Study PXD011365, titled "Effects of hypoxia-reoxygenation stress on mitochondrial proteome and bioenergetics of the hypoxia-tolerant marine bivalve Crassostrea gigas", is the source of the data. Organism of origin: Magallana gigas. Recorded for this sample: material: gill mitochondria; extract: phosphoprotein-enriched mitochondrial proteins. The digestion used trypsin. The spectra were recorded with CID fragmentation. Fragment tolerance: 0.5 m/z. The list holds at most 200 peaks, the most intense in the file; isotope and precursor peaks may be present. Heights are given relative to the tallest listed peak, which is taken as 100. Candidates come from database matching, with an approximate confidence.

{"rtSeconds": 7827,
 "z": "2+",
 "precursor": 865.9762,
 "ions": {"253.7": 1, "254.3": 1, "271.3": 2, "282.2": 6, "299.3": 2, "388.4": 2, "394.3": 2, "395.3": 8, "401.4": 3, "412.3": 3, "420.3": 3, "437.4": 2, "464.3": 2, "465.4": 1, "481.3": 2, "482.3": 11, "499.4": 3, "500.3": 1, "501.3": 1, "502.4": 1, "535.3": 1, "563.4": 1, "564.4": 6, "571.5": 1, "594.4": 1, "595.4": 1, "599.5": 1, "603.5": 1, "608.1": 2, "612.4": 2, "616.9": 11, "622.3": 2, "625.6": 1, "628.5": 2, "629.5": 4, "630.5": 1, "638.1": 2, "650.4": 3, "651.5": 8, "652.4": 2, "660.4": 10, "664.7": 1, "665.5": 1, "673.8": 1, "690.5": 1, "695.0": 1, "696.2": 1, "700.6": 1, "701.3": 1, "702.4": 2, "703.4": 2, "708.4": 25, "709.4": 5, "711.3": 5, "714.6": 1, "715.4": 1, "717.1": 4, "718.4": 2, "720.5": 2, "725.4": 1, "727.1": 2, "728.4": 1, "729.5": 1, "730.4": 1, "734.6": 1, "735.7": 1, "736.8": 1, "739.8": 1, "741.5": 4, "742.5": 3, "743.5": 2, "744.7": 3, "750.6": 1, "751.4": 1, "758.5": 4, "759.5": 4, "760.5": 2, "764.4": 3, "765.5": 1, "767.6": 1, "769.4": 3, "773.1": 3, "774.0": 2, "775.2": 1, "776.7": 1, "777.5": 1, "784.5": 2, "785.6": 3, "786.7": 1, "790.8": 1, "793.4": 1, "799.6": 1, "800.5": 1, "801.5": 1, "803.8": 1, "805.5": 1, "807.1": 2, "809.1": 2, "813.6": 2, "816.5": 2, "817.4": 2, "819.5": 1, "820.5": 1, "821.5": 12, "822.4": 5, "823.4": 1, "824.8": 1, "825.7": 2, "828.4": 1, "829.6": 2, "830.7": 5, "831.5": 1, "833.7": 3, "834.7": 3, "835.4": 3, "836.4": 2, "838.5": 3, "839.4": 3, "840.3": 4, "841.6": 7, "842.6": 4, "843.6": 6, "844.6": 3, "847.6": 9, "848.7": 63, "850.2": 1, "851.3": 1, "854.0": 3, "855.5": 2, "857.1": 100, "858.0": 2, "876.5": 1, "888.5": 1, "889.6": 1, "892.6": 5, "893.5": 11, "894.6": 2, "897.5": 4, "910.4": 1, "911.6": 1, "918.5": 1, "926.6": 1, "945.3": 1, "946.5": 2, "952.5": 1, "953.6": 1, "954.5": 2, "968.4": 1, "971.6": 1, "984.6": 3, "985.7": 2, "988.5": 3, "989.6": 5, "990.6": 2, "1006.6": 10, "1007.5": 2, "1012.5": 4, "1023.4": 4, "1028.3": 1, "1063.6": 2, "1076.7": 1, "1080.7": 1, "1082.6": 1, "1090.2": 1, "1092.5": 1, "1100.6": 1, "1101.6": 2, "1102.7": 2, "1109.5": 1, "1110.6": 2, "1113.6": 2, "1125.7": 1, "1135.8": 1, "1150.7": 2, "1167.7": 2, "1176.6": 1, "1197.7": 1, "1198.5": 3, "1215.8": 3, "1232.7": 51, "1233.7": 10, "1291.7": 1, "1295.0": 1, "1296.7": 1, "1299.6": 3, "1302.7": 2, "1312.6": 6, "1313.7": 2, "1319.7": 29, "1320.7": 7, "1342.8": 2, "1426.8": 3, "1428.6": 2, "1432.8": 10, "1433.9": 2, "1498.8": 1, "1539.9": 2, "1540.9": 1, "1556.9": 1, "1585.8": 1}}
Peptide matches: {"[+57.0215]-QLLSPENALGSYLIR": "50%"}
Assigned peaks:
m/z 282.2: b2-NH3
m/z 395.3: b3-NH3
m/z 401.4: y3
m/z 412.3: b3
m/z 482.3: b4-NH3
m/z 499.4: b4
m/z 500.3: b4 iso1
m/z 564.4: y4
m/z 616.9: y11²⁺
m/z 651.5: y5
m/z 652.4: y5 iso1
m/z 660.4: y12²⁺
m/z 708.4: y6 or b6-NH3
m/z 717.1: y13²⁺
m/z 821.5: y7
m/z 839.4: b7
m/z 857.1: p-H2O²⁺
m/z 893.5: b8-NH3
m/z 894.6: b8-NH3 iso1
m/z 988.5: y9-H2O
m/z 989.6: y9-NH3
m/z 990.6: y9-NH3 iso1
m/z 1006.6: y9
m/z 1007.5: y9 iso1
m/z 1063.6: b10-NH3
m/z 1232.7: y11
m/z 1233.7: y11 iso1
m/z 1312.6: b12-H2O
m/z 1313.7: b12-H2O iso1
m/z 1319.7: y12
m/z 1320.7: y12 iso1
m/z 1426.8: b13-NH3
m/z 1432.8: y13
m/z 1433.9: y13 iso1